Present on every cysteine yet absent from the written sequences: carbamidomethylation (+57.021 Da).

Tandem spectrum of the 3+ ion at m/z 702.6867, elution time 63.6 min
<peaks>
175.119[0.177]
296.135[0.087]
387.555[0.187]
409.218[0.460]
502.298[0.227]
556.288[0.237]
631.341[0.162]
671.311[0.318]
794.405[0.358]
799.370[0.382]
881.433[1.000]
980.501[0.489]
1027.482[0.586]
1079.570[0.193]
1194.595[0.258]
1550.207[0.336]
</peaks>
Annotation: y1 at 175.119; b3 at 296.135; b4 at 409.218; y4 at 502.298; b5 at 556.288; y5 at 631.341; b6 at 671.311; y6 at 794.405; b7 at 799.370; y7 at 881.433; y8 at 980.501; b9 at 1027.482; y9 at 1079.570; y10 at 1194.595
Best hit: HSAIFDQLDVVSYEEVVR
Match probability: 99%
Close rivals: none found
Chemical formula: C94H144N24O31 | Calculated mass: 2105.0429 Da | Precursor error: -2.2 ppm | Share of listed intensity explained: 90% | Cleavages seen: 13 of 17 | Protein's organism: Bos taurus | Order taken from the database: H1-A3, E15-V17

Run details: Source species: Bos taurus. The sample: strain: TBL20 (BL20 infected with Theileria annulata Hissar); material: extracellular vesicles from culture supernatant; treatment: Theileria annulata infection; time: 12 hours conditioning; medium: RPMI with 20% EV-depleted fetal calf serum; extract: ultracentrifugation EV pellet, tryptic digest. The digesting enzyme was trypsin. The instrument used was Q Exactive.